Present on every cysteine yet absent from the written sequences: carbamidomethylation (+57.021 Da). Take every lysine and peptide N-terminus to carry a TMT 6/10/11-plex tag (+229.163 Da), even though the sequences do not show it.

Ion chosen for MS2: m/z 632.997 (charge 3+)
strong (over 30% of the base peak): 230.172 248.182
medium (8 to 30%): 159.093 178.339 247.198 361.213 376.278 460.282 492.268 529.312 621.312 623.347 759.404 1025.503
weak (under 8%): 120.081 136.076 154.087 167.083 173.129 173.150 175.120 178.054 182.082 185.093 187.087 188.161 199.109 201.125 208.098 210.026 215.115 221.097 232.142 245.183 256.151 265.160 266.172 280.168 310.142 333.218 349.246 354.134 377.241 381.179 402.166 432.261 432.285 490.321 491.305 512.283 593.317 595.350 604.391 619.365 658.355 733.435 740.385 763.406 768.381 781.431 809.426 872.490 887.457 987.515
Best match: MVYWTDITEPSIGR
Probability correct: 0.99
Monoisotopic mass: 1895.9654 Da
Intensity explained: 43%
Protein: Nidogen-1 (NID1, P14543)
Precursor neutral mass: 1895.969 Da
Explained peaks: 175.120 y1 | 232.142 y2 | 432.261 y4 | 529.312 y5 | 265.160 y5^2 | 658.355 y6 | 759.404 y7 | 872.490 y8 | 987.515 y9 | 361.213 b1 | 460.282 b2 | 623.347 b3 | 809.426 b4 | 1025.503 b6 | 215.115 y2-NH3 | 512.283 y5-NH3 | 256.151 y5-H2O^2 | 333.218 a1 | 432.285 a2 | 595.350 a3 | 781.431 a4 | 136.076 immonium Y | 159.093 immonium W | 230.172 whole tag

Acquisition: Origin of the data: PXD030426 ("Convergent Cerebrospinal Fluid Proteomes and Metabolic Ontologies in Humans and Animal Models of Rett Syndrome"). The study's record names Homo sapiens and Rattus norvegicus. The protease used was trypsin. Peptides were fragmented with HCD and the spectra were recorded on Orbitrap Fusion Lumos.